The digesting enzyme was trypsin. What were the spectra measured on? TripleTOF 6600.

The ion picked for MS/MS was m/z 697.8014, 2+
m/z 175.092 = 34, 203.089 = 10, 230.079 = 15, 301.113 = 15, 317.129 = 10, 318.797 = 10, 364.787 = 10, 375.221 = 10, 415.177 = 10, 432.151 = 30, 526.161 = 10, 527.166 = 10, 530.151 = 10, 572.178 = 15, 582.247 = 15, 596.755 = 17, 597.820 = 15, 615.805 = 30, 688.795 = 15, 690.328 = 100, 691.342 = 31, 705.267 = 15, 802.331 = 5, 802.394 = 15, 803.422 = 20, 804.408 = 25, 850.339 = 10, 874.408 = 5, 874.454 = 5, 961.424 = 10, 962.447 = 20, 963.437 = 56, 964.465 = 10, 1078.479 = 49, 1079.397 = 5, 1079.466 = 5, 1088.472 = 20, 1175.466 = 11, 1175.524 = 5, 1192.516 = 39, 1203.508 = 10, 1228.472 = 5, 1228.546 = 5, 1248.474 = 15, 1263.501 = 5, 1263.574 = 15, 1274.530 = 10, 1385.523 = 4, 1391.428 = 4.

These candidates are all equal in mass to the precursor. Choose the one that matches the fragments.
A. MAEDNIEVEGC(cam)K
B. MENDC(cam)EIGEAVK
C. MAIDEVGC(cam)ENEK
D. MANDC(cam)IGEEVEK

Choice D (MANDC(cam)IGEEVEK).

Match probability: 0.99
Fragment ions:
* 375.221 = y3
* 690.328 = y6
* 803.422 = y7
* 963.437 = y8
* 1078.479 = y9
* 1192.516 = y10
* 596.755 = y10 2+
* 1263.574 = y11
* 203.089 = b2
* 317.129 = b3
* 432.151 = b4
* 705.267 = b6
* 1248.474 = b11
* 1175.466 = y10-NH3
* 175.092 = a2
* 688.795 = parent-H2O 2+
* 230.079 = internal ND
* 301.113 = internal AND